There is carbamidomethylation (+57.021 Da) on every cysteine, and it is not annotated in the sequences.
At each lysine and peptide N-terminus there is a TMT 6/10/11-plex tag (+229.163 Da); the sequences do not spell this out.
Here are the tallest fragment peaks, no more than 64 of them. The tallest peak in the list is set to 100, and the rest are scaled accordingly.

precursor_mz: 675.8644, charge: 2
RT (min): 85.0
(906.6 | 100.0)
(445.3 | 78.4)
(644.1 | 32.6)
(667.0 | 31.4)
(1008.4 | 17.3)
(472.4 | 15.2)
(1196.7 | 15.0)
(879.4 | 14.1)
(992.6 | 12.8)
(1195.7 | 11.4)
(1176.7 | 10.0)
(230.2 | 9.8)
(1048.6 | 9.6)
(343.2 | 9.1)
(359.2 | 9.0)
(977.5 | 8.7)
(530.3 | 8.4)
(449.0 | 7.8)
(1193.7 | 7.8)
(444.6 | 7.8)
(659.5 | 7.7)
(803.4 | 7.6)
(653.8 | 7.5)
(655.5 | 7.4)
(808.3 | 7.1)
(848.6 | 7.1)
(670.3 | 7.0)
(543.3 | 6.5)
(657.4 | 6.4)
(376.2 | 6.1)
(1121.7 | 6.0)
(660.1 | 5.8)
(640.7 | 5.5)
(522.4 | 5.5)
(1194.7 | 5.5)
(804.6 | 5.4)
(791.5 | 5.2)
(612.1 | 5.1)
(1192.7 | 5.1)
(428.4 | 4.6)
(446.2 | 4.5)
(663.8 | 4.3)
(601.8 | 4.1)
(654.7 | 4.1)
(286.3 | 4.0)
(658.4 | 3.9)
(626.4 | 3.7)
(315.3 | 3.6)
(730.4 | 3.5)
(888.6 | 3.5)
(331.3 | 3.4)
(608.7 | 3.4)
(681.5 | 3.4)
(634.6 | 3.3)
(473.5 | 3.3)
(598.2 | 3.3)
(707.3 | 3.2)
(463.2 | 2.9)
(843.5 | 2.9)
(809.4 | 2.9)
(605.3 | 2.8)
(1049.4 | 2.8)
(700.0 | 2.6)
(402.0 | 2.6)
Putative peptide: LEATFDAAQR
How sure: 99%
PTMs: only the fixed ones
Elemental formula: C56[13C]4H96N15[15N]O19
Mass error: +0.0 ppm
Intensity explained: 57%
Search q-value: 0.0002
Protein match: Wbp11/ELF5/Saf1 N-terminal domain-containing protein (PAPYR_7718, A0ABQ8UFK1)
Position in protein: 71-80
Organism: Paratrimastix pyriformis
Order not fixed by the main ion series: F5-D6
Annotated peaks:
315.3,a1
343.2,b1
445.3,y4
446.2,y4 M+1
472.4,b2
473.5,b2 M+1
626.4,b4-H2O
644.1,b4
667.0,precursor-H2O++
707.3,y6
808.3,y7
809.4,y7 M+1
879.4,y8
906.6,b6
977.5,b7
1008.4,y9
1048.6,b8
1176.7,b9

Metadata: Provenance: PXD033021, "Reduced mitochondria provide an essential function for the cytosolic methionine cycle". The sample was obtained from Paratrimastix pyriformis. The sample: material: cells; tmt channels: differential centrifugation subcellular fractions (LOPIT). Proteolysis: trypsin. Instrument: Orbitrap Fusion (fragmentation by CID). Fragment m/z values are accurate only to about 0.5.